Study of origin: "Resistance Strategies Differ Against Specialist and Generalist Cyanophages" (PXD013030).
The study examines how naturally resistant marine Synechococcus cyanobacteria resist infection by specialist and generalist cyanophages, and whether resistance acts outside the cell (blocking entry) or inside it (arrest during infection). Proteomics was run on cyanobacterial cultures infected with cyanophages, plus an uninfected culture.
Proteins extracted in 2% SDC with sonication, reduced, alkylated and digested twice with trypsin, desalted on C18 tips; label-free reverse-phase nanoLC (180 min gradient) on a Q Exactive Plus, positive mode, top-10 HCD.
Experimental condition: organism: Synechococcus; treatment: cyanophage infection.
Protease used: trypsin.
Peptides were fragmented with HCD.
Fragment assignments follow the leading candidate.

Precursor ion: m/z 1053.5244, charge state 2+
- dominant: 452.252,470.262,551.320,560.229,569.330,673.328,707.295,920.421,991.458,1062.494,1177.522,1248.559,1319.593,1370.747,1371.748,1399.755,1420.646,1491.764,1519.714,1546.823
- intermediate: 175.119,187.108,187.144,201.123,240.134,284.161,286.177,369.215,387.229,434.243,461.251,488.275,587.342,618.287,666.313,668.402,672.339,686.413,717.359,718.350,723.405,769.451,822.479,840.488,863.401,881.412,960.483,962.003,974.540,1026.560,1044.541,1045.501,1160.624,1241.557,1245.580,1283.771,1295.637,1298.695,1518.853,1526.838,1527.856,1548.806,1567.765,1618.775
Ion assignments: 560.23 y5; 707.30 y6; 863.40 y7; 920.42 y8; 991.46 y9; 1062.49 y10; 1177.52 y11; 1248.56 y12; 1319.59 y13; 1420.65 y14; 1519.71 y15; 1618.78 y16; 960.48 y19^2; 187.11 b2; 286.18 b3; 488.28 b5; 587.34 b6; 686.41 b7; 1399.76 b15; 1546.82 b16; 369.22 b4-18; 470.26 b5-18; 569.33 b6-18; 668.40 b7-18; 769.45 b8-18; 840.49 b9-18; 201.12 internal-VT
Candidates, best first:
1. SVVTTVVTAADAAGRFPSQND - 99%
PTMs: none | Elemental formula: C89H144N26O33 | Calculated monoisotopic mass: 2105.0389 Da | Bond coverage: 14 of 20 | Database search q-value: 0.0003 | Observed mass: 2105.034 Da | Peptide ends: one end was not made by the enzyme | Residues whose order the peaks leave open: S1-V2, P17-D21